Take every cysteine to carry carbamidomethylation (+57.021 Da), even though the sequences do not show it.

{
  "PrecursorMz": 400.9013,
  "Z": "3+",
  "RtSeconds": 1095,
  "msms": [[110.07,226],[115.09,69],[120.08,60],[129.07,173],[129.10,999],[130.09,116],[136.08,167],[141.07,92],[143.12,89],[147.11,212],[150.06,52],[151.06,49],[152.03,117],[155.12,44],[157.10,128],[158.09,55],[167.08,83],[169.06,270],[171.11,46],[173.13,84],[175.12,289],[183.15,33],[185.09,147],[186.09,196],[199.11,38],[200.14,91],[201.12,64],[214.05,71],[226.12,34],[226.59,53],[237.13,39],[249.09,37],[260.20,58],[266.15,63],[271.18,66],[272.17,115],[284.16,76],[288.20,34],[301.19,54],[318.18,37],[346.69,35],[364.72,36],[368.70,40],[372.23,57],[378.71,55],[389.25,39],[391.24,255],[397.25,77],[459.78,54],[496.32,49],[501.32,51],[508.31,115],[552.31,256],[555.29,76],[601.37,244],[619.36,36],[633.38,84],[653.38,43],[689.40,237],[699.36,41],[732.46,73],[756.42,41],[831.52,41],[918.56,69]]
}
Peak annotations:
| m/z | ion |
|---|---|
| 110.07 | imm H |
| 129.10 | y1-H2O+ |
| 130.09 | y1-NH3+ |
| 147.11 | y1+ |
| 158.09 | a2+ |
| 169.06 | b2-NH3+ |
| 186.09 | b2+ |
| 260.20 | y2+ |
| 266.15 | int(PSV-H2O) |
| 284.16 | int(PSV) |
| 397.25 | y3+ |
| 459.78 | y8++ |
| 496.32 | y4+ |
| 508.31 | y9++ |
| 619.36 | int(PSVVHV) |
| 633.38 | y5+ |
| 732.46 | y6+ |
| 831.52 | y7+ |
| 918.56 | y8+ |
Potential peptides:
- GQPSVVHVHIK, 99%
Modifications: none
Mass error: +3.8 ppm
Measured neutral mass: 1199.682 Da

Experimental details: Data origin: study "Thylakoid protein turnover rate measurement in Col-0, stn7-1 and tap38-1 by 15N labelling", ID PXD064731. The biological source of the sample is Arabidopsis thaliana. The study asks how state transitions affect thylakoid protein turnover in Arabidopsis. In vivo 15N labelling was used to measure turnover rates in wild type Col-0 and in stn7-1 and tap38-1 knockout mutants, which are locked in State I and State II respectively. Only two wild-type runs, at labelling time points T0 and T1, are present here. Sample details: strain: Col-0; genotype: wild type; treatment: 15N metabolic labelling. Protease used: trypsin. Fragmentation was carried out by HCD, with Orbitrap Exploris 240 as the instrument.